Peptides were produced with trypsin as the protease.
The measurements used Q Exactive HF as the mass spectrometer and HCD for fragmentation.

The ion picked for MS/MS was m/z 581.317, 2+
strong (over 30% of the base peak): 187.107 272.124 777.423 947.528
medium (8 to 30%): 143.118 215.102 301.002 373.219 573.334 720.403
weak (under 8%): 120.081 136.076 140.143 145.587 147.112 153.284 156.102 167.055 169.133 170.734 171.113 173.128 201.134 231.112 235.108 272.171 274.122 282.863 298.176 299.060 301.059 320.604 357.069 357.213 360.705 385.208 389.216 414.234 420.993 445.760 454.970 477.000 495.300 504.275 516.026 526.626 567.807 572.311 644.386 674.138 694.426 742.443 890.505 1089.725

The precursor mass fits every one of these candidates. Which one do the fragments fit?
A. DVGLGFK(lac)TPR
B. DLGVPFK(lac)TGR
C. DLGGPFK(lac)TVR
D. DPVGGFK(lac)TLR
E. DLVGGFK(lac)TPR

The answer is DVGLGFK(lac)TPR, option A. Matched b and y ions stand at 13 for A, 3 for B, 0 for C, 0 for D and 8 for E.

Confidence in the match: probable
Fragment assignments:
mz,ion
777.423,y6
187.107,a2
947.528,y8
272.124,b3
215.102,b2
573.334,y4
720.403,y5
143.118,internal GL-CO
373.219,y3
272.171,y2
120.081,Imm-F
360.705,y5++
171.113,internal GL
890.505,y7
445.760,y7++
389.216,y6++
357.213,a4
572.311,precursor-H2O++
385.208,b4